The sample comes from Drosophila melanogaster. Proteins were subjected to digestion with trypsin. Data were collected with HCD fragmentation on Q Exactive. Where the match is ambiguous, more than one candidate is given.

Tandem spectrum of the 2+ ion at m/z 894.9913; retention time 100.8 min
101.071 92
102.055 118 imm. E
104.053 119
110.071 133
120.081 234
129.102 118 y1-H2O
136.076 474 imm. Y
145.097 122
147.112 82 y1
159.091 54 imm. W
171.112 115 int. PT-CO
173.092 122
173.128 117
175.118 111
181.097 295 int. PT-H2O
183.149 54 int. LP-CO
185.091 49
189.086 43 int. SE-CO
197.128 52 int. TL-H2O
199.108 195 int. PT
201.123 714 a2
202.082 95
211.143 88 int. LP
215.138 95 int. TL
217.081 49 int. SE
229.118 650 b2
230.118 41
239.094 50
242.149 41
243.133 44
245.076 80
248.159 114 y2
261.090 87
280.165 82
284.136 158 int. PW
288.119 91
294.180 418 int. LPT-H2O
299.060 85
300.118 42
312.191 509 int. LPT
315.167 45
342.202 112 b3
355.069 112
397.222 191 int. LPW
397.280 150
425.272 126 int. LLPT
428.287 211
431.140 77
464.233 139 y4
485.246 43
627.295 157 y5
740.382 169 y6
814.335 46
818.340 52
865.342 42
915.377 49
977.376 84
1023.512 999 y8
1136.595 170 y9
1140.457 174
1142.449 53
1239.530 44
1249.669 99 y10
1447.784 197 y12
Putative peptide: DLLPTLLPWLYSETK
Certainty: 0.99
Theoretical neutral mass: 1787.9709 Da
Precursor error: -1.6 ppm
Bond coverage: 10 of 14
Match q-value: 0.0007
From protein: Cullin-associated NEDD8-dissociated protein 1 (Cand1, Q9VKY2)
Order taken from the database: D1-L2, P4-T5, P8-W9, S12-E13